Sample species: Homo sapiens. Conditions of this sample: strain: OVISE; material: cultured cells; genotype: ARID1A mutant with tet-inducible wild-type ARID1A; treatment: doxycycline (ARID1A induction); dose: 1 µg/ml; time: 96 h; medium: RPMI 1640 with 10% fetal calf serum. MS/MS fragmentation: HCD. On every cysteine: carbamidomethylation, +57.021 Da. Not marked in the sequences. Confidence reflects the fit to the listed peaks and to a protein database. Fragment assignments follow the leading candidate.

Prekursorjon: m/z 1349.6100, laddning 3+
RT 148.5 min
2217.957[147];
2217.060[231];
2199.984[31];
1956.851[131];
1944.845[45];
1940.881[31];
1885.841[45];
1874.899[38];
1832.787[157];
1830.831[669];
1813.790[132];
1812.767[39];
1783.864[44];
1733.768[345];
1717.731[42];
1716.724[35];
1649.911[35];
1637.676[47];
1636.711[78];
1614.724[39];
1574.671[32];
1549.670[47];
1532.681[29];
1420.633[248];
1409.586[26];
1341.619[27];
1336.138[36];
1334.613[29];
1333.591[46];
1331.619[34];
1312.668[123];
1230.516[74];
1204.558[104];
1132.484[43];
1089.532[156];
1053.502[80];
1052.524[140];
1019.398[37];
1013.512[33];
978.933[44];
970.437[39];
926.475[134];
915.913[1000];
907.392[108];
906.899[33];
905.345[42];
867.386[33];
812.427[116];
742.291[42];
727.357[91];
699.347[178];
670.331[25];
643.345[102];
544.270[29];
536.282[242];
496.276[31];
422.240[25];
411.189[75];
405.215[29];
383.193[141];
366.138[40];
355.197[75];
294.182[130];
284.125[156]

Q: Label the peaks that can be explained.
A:
- y15++, 915.913
- y15, 1830.831
- y14, 1733.768
- y11, 1420.633
- y4, 536.282
- b21, 2217.060
- y5, 699.347
- int PDA, 284.125
- y8, 1089.532
- int PDAV, 383.193
- y7, 926.475
- y15-NH3, 1813.790
- y2, 294.182
- b12, 1312.668
- y6, 812.427
- y15-NH3++, 907.392
- y9, 1204.558
- b6, 643.345
- b14-NH3++, 727.357
- y13, 1636.711
- int PPSE, 411.189
- int EKP, 355.197
- y12, 1549.670
- y10, 1333.591
- y16, 1944.845
- y14-NH3 13C, 1717.731
- b18, 1874.899
- y14-NH3, 1716.724
- y14++, 867.386
- y15-H2O++, 906.899
- b21-NH3, 2199.984
- y3-NH3, 405.215
- b5, 544.270
- y12-NH3, 1532.681
- y3, 422.240

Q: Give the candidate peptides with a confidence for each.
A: LFPDAVSEKPLDGTTSTDNNNPPSESEDYNLYNQFK
Estimated confidence: very strong, 99%

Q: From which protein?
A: Rab3 GTPase-activating protein catalytic subunit (RAB3GAP1, Q15042), residues 414 to 449.

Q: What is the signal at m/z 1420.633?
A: The peak at m/z 1420.633 is y11: the last 11 residues (SEDYNLYNQFK), charge 1+.

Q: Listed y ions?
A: y2, y3, y4, y5, y6, y7, y8, y9, y10, y11, y12, y13, y14, y15 and y16.

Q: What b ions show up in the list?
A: b5, b6, b12, b18 and b21.